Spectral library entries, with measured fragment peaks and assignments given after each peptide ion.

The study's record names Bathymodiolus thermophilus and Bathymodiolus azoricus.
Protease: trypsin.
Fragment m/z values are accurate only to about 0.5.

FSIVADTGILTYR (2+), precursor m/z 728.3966
```
> 1009.5 100 [y9]
> 938.5 65 [y8]
> 1108.6 55 [y10]
> 719.5 53 [prec-H2O²⁺]
> 439.3 43 [y3]
> 552.4 43 [y4]
> 1010.5 33 [y9 isotope]
> 823.4 31 [y7]
> 1017.5 30 [b10]
> 904.5 27 [b9]
> 722.5 25 [y6]
> 447.3 25 [b4]
> 1109.6 23 [y10 isotope]
> 939.5 22 [y8 isotope]
> 977.7 21
> 710.3 17
> 611.3 17 [y11²⁺]
> 665.5 15 [y5]
> 330.3 14 [b3-H2O]
> 500.2 14 [b5-H2O]
> 553.3 13 [y4 isotope]
> 999.6 13 [b10-H2O]
> 1021.5 12
> 419.4 12
> 652.3 12
> 1018.6 12 [b10 isotope]
> 824.5 12 [y7 isotope]
> 711.0 12
> 338.3 11 [y2]
> 1118.6 10 [b11]
> 716.4 10 [b7-H2O]
> 905.4 10 [b9 isotope]
> 518.3 10 [b5]
> 646.0 10
> 549.3 9
> 791.4 9 [b8]
> 969.1 9
> 649.6 9
> 895.7 9
> 991.6 9 [y9-H2O]
```
Confidence in the match: 0.99

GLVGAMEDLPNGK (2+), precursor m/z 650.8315
```
> 641.1 100
> 415.3 40 [y4]
> 642.0 39
> 886.5 33 [b9]
> 686.4 19
> 903.4 19 [y8]
> 1031.4 19 [y10]
> 565.8 18 [y11²⁺]
> 772.4 16 [y7]
> 633.4 13
> 632.5 12
> 529.2 10 [b6]
> 868.4 10 [b9-H2O]
> 887.4 10 [b9 isotope]
> 773.4 10 [b8]
> 643.3 9 [y6]
> 687.4 9
> 398.3 8 [b5]
> 800.5 8
> 1032.4 8 [y10 isotope]
> 566.4 8
> 528.3 7 [y5]
> 904.5 7 [y8 isotope]
> 411.4 7
> 871.4 7
> 511.5 6
> 482.3 6
> 416.3 6 [y4 isotope]
> 596.3 6
> 299.3 4 [a4]
> 984.6 4
> 974.4 4 [y9]
> 370.3 4 [a5]
> 801.4 4
> 492.9 4
> 755.4 3
> 597.4 3
> 628.4 3
> 688.4 3
> 872.4 3
```
Confidence in the match: 0.99

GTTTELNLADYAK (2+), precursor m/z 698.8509
```
> 680.7 100
> 681.4 60
> 794.4 51 [y7]
> 907.5 48 [y8]
> 567.3 35 [y5]
> 496.3 31 [y4]
> 689.8 28 [prec-H2O²⁺]
> 611.0 25 [y11-H2O²⁺]
> 620.0 19 [y11²⁺]
> 901.5 17 [b9]
> 672.1 16
> 1036.5 16 [y9]
> 585.3 14 [b6-H2O]
> 908.5 13 [y8 isotope]
> 795.4 13 [y7 isotope]
> 667.7 12
> 690.4 12
> 454.2 11 [y8²⁺]
> 813.5 11 [b8-NH3]
> 883.4 10 [b9-H2O]
> 472.2 10 [b5-H2O]
> 603.3 9 [b6]
> 1250.7 9 [b12]
> 1137.5 9 [y10]
> 1251.5 9 [b12 isotope]
> 490.2 9 [b5]
> 381.4 9 [y3]
> 884.5 8
> 902.5 8 [b9 isotope]
> 1037.5 8 [y9 isotope]
> 668.4 7
> 830.5 7 [b8]
> 1016.5 7 [b10]
> 659.2 6
> 664.4 6
> 1180.6 5
> 812.4 5 [b8-H2O]
> 687.1 5
> 568.3 4 [y5 isotope]
> 436.2 4
```
Confidence in the match: 0.99

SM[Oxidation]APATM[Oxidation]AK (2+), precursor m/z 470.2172
```
> 634.4 100 [y6]
> 705.4 87 [y7]
> 306.3 48 [b3]
> 235.1 37 [b2]
> 706.4 36 [y7 isotope]
> 635.4 28 [y6 isotope]
> 438.3 22
> 677.4 18
> 461.4 14 [prec-H2O²⁺]
> 154.0 13
> 452.2 10
> 200.0 10
> 438.9 9
> 458.7 7
> 242.2 7
> 288.3 7 [b3-H2O]
> 236.3 7
> 411.9 6
> 307.1 6
> 218.2 6 [y2]
> 678.5 5
> 171.2 5
> 411.1 4
> 353.4 4 [y7²⁺]
> 462.6 4
> 412.5 4
> 707.3 4
> 136.1 3
> 263.3 3
> 426.9 3 [y8²⁺]
> 318.2 3
> 622.6 2
> 641.5 2
> 813.0 2
> 397.0 2
> 410.4 2
> 453.3 2
> 454.4 2
> 636.1 2
> 777.4 2
```
Confidence in the match: 0.98

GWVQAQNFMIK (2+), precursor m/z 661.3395
```
> 979.5 100 [y8]
> 539.8 98 [y9²⁺]
> 851.5 91 [y7]
> 652.5 90
> 643.4 52
> 1175.6 47 [b10]
> 881.8 46
> 780.5 45 [y6]
> 648.7 42
> 980.6 42 [y8 isotope]
> 343.2 41 [b3]
> 244.2 35 [b2]
> 852.5 29 [y7 isotope]
> 649.5 29
> 391.3 27 [y3]
> 651.7 26
> 1078.6 25 [y9]
> 586.7 21
> 538.4 21 [y4]
> 650.4 21
> 1159.6 21
> 542.4 20 [b5]
> 653.4 20
> 471.2 19 [b4]
> 1176.6 19 [b10 isotope]
> 472.5 18
> 1079.7 18 [y9 isotope]
> 594.4 17
> 625.2 17
> 858.3 17
> 216.1 17 [a2]
> 630.4 16
> 490.4 15 [y8²⁺]
> 695.4 15
> 914.4 15 [b8-NH3]
> 1062.4 15 [b9]
> 748.5 14
> 889.0 14
> 915.5 14
> 646.5 14
```
Confidence in the match: 0.99

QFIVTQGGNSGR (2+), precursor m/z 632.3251
```
> 623.6 100 [prec-H2O²⁺]
> 776.4 20 [y8]
> 547.3 14 [y6]
> 622.7 11
> 875.5 10 [y9]
> 614.6 10
> 675.4 9 [y7]
> 615.4 8
> 777.4 6 [y8 isotope]
> 389.3 6 [b3]
> 471.3 6 [b4-NH3]
> 372.3 5 [b3-NH3]
> 490.3 5 [y5]
> 572.4 5 [b5-NH3]
> 876.5 4 [y9 isotope]
> 988.5 4 [y10]
> 548.3 4 [y6 isotope]
> 624.4 3
> 554.3 3
> 676.4 3 [y7 isotope]
> 717.5 3 [b6]
> 613.6 3
> 276.2 3 [b2]
> 443.3 3
> 718.4 2
> 610.7 2
> 488.4 2 [b4]
> 759.5 2
> 757.4 2 [b7-NH3]
> 989.6 2 [y10 isotope]
> 589.4 2 [b5]
> 470.6 2
> 390.4 2 [b3 isotope]
> 601.7 2
> 802.6 2
> 489.4 2
> 573.4 2 [b5-NH3 isotope]
> 531.6 1
> 847.6 1
> 619.4 1
```
Confidence in the match: 0.99